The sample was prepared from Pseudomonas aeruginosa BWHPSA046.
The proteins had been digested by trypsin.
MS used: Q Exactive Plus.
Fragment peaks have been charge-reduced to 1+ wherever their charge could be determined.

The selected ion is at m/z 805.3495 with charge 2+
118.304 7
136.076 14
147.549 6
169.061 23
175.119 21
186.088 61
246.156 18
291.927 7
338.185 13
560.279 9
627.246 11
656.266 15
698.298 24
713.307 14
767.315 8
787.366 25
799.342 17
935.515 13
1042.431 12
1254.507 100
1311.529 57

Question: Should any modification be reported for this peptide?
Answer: Yes, it has carbamidomethylation on C11.

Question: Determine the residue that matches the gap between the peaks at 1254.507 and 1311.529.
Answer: Here the gap is 57.022, a match for glycine (G) with its residue mass of 57.021.

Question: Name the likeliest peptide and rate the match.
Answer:
1. GQLGPDDQTAC(cam)EYR (near certain)

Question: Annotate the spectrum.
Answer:
m/z 175.119: y1
m/z 338.185: y2
m/z 698.298: y5
m/z 799.342: y6
m/z 1042.431: y8
m/z 1254.507: y10
m/z 1311.529: y11
m/z 656.266: y11++
m/z 186.088: b2
m/z 169.061: b2-NH3
m/z 136.076: Y immonium